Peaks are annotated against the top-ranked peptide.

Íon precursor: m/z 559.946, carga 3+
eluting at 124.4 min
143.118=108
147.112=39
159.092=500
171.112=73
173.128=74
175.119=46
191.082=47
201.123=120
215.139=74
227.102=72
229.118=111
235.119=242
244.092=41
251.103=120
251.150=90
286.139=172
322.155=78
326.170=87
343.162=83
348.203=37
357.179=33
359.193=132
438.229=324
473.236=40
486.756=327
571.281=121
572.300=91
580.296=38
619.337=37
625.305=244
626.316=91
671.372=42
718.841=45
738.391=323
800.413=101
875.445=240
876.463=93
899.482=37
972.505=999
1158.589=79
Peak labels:
| m/z | ion |
|---|---|
| 175.119 | y1 |
| 625.305 | y4 |
| 738.391 | y5 |
| 875.445 | y6 |
| 438.229 | y6(2+) |
| 972.505 | y7 |
| 486.756 | y7(2+) |
| 1158.589 | y8 |
| 718.841 | y10(2+) |
| 357.179 | b4 |
| 571.281 | y8-NH3(2+) |
| 143.118 | int GL-CO |
| 171.112 | int GL |
| 201.123 | int LD-CO |
| 215.139 | int LT |
| 229.118 | int LD |
| 235.119 | int PH |
| 251.150 | int HL |
| 286.139 | int GLD |
| 348.203 | int PHL |
| 159.092 | Imm-W |
Leading candidate: AGLDYWPHLTWYR (prob. 99%)
Chemical formula: C82H108N20O19; Backbone bonds with an ion: 8 of 12; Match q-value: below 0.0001; Precursor neutral mass: 1676.816 Da; Residues the ladder does not order: A1-L3, T10-Y12

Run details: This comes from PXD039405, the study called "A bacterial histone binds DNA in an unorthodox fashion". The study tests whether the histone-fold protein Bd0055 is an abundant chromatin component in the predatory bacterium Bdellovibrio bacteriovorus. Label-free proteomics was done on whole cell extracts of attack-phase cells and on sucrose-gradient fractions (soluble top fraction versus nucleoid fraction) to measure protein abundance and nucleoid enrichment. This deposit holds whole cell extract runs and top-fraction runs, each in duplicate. Conditions of this sample: organism: Bdellovibrio bacteriovorus; material: cells; extract: whole cell extract; method: Q Exactive, HCD, 120 min gradient. Protein digestion was performed with trypsin. The fragments were produced by HCD.